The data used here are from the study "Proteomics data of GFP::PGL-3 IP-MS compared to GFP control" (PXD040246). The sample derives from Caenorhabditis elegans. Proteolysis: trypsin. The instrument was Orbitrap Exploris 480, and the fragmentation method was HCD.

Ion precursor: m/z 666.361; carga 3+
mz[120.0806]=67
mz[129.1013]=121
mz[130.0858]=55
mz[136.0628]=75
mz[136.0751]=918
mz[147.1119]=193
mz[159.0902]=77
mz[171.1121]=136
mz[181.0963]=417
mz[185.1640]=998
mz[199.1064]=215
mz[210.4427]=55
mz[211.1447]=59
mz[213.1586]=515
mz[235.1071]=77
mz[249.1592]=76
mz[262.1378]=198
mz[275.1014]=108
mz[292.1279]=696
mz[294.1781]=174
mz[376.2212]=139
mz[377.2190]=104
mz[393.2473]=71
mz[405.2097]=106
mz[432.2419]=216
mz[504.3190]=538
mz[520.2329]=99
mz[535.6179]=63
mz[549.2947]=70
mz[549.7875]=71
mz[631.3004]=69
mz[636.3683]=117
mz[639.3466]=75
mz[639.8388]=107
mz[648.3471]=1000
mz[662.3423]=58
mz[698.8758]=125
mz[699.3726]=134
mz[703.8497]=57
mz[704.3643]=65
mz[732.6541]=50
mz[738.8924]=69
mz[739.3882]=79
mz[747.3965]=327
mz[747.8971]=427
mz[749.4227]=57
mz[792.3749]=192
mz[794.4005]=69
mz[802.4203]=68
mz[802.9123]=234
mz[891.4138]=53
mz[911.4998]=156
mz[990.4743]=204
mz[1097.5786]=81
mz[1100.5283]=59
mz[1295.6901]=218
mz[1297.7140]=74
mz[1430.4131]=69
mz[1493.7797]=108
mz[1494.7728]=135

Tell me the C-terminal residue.
Lysine, symbol K.

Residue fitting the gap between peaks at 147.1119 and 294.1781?
Gap of 147.0662 observed, consistent with residue mass 147.0684 for phenylalanine (F).

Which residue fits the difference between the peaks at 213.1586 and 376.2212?
The separation is 163.0626, consistent with tyrosine (Y) at residue mass 163.0633.

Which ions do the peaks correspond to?
m/z 120.0806: imm. F
m/z 129.1013: y1-H2O+
m/z 130.0858: y1-NH3+
m/z 136.0751: imm. Y
m/z 147.1119: y1+
m/z 159.0902: imm. W
m/z 171.1121: int(PT-CO)
m/z 181.0963: int(PT-H2O)
m/z 185.1640: a2+
m/z 199.1064: int(PT)
m/z 211.1447: int(PI)
m/z 213.1586: b2+
m/z 292.1279: int(YQ)
m/z 294.1781: y2+
m/z 376.2212: b3+
m/z 405.2097: int(IYQ)
m/z 504.3190: y4+
m/z 549.2947: y9++
m/z 639.3466: y11-H2O++
m/z 639.8388: y11-NH3++
m/z 648.3471: y11++
m/z 698.8758: y12++
m/z 699.3726: y12++ isotope
m/z 738.8924: y13-NH3++
m/z 739.3882: y13-NH3++ isotope
m/z 747.3965: y13++
m/z 747.8971: y13++ isotope
m/z 802.4203: y14-H2O++
m/z 802.9123: y14-NH3++
m/z 911.4998: y8+
m/z 1097.5786: y9+
m/z 1295.6901: y11+
m/z 1493.7797: b13+
m/z 1494.7728: b13+ isotope

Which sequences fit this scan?
- VIYQPTPTWGNHVPIFK (99%)

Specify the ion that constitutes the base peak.
The peak at m/z 648.3471 comes from y11++, that is, the last 11 residues (PTWGNHVPIFK), charge 2+.

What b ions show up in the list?
b2, b3 and b13.

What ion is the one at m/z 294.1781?
That's y2+ at m/z 294.1781, in other words the last 2 residues (FK), charge 1+.